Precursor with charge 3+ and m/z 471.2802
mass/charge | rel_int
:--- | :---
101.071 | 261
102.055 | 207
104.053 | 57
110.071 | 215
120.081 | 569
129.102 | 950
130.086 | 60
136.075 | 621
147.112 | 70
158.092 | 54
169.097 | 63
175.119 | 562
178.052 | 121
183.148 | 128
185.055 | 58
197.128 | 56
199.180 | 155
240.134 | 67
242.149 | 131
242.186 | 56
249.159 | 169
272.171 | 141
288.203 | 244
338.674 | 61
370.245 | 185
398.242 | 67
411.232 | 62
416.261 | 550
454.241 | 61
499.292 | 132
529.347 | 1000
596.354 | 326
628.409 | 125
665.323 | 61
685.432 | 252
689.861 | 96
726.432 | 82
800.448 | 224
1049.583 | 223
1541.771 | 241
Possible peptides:
1) IKQLEN[+0.9840]GVLQIR [secure, 98%]
PTMs: deamidation on N6
Elemental formula: C62H110N18O19
Monoisotopic mass: 1410.8195 Da
Mass error: -0.5 ppm
Share of listed intensity explained: 43%
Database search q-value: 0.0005
Source protein: Roundabout homolog 1 (ROBO1, Q9Y6N7)
Protein positions: 502-513
Organism: Homo sapiens
Fragment matches: {"y1": 175.119, "y2": 288.203, "y3": 416.261, "y4": 529.347, "y5": 628.409, "y6": 685.432, "y7": 800.448, "b2": 242.186, "b3": 370.245, "y1-NH3": 158.092, "GVLQ internal": 398.242, "Imm-Q": 101.071, "Imm-E": 102.055}

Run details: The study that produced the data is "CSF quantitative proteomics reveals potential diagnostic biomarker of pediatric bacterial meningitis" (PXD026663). Sampled organism(s): Homo sapiens. Sample conditions: material: cerebrospinal fluid. The peptides result from digestion with trypsin. The experiment used Q Exactive as its mass spectrometer. Multiply charged fragments may be listed at their singly charged m/z, since the data were charge-deconvoluted.